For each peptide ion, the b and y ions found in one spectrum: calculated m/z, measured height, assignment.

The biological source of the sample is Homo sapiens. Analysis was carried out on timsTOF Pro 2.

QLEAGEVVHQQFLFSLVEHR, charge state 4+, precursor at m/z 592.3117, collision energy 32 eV
312.178 35 y2
441.220 50 y3
540.289 100 y4
574.317 46 y9++
653.373 31 y5
740.383 22 b13++
740.405 77 y6
820.439 46 y13++
887.473 48 y7
963.489 17 b9
998.524 38 y17++
1147.626 15 y9

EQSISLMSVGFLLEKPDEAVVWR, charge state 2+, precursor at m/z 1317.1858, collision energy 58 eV
658.341 47 b6
975.482 100 b9
1032.503 26 b10
1099.589 60 y9
1179.571 99 b11

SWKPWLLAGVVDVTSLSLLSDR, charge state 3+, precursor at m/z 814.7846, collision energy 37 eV
377.178 6 y3
402.235 52 y7++
490.262 40 y4
520.290 73 b9++
569.824 69 b10++
603.346 51 y5
676.872 78 b12++
685.346 41 b5
690.378 84 y6
766.420 100 y15++
776.930 47 b14++
798.430 38 b6
803.462 48 y7
820.446 34 b15++
890.494 43 y8
911.514 25 b7
982.551 41 b8
991.542 57 y9
1021.070 47 y19++
1039.572 18 b9
1090.610 45 y10
1138.641 7 b10
1205.637 16 y11
1304.706 28 y12
1352.736 36 b12
1552.852 6 b14

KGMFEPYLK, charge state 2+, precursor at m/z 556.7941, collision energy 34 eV
260.197 63 y2
317.164 71 b3
464.233 80 b4
520.313 56 y4
593.275 60 b5
690.328 65 b6
796.424 55 y6
853.391 100 b7
927.464 84 y7
966.475 44 b8
984.486 32 y8

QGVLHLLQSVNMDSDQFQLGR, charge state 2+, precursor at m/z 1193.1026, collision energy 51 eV
620.352 58 y5
748.410 53 y6
889.525 47 b8
950.469 65 y8
1196.536 100 y10
1310.579 42 y11

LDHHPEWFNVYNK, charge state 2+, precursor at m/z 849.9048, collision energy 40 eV
366.177 32 b3
424.219 30 y3
503.236 100 b4
523.287 30 y4
637.330 4 y5
729.331 9 b6
915.411 31 b7
970.478 10 y7
1062.479 5 b8
1196.573 27 y9
1275.591 11 b10
1333.632 26 y10
1552.697 11 b12

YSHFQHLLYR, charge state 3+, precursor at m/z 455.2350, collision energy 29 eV
451.266 56 y3
557.301 67 y8++
564.350 100 y4
600.817 78 y9++
663.289 60 b5
701.409 54 y5
829.468 51 y6
976.536 33 y7

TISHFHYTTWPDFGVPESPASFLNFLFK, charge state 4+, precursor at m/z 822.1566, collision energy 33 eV
554.334 59 y4
586.298 48 b5
592.329 72 y10++
637.801 17 b10++
668.377 50 y5
686.328 51 b11++
743.841 65 b12++
748.893 42 y13++
781.461 37 y6
817.375 73 b13++
845.886 66 b14++
886.421 37 b7
895.420 100 b15++
900.472 47 y16++
928.529 33 y7
1008.468 62 b17++
1015.561 37 y8
1051.984 89 b18++
1086.598 38 y9
1136.029 14 b20++
1179.545 51 b21++
1183.651 38 y10
1270.683 8 y11
1274.595 14 b10
1496.778 49 y13

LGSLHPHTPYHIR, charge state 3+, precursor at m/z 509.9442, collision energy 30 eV
422.227 100 b8++
425.262 47 y3
462.246 97 y7++
508.288 95 b5
510.772 75 y8++
579.302 96 y9++
588.325 73 y4
635.844 65 y10++
679.360 64 y11++
685.378 97 y5
707.871 97 y12++
742.399 54 b7
786.426 46 y6
923.485 57 y7
1020.537 67 y8
1157.596 41 y9

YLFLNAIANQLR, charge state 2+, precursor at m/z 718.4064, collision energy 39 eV
277.155 52 b2
288.203 14 y2
416.262 21 y3
424.223 48 b3
530.305 12 y4
537.307 14 b4
601.342 96 y5
651.350 16 b5
714.426 69 y6
722.387 14 b6
785.463 58 y7
835.471 15 b7
899.506 100 y8
1012.590 58 y9
1159.658 49 y10

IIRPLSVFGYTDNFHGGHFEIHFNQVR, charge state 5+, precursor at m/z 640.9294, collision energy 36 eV
383.277 20 b3
390.261 2 b7++
400.712 19 y6++
402.246 20 y3
457.254 14 y7++
463.795 10 b8++
516.289 15 y4
521.775 14 y8++
593.413 49 b5
595.309 23 y9++
624.361 5 b11++
663.357 46 y5
663.839 12 y10++
680.445 35 b6
692.349 18 y11++
720.860 52 y12++
779.514 100 b7
789.390 33 y13++
800.416 40 y6
812.430 10 b14++
862.924 22 y14++
913.500 34 y7
919.945 7 y15++
926.582 15 b8
977.459 15 y16++
983.604 8 b9
1006.510 16 b18++
1027.983 18 y17++
1042.543 4 y8
1109.514 21 y18++
1138.025 14 y19++
1144.566 4 b20++
1146.667 10 b10
1189.611 7 y9
1211.559 3 y20++
1326.670 9 y10
1440.713 13 y12
1464.222 1 b25++

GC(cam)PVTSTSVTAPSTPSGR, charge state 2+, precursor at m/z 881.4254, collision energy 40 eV
414.181 70 b4
416.225 81 y4
515.228 54 b5
602.260 55 b6
604.305 36 y6
701.358 53 y7
703.308 34 b7
772.395 94 y8
790.340 57 b8
873.442 48 y9
889.408 31 b9
972.511 33 y10
990.456 51 b10
1059.543 100 y11
1061.493 22 b11
1158.546 7 b12
1160.591 44 y12
1247.623 69 y13
1348.670 29 y14
1447.739 7 y15

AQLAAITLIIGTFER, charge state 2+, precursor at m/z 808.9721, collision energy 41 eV
200.103 74 b2
304.162 32 y2
313.187 57 b3
384.224 23 b4
451.230 34 y3
455.261 23 b5
552.278 30 y4
568.345 20 b6
609.299 78 y5
669.393 36 b7
722.383 62 y6
782.477 22 b8
835.467 43 y7
895.561 39 b9
948.551 27 y8
1008.645 12 b10
1049.599 100 y9
1162.683 40 y10
1166.714 20 b12
1233.720 22 y11
1304.757 16 y12
1417.841 9 y13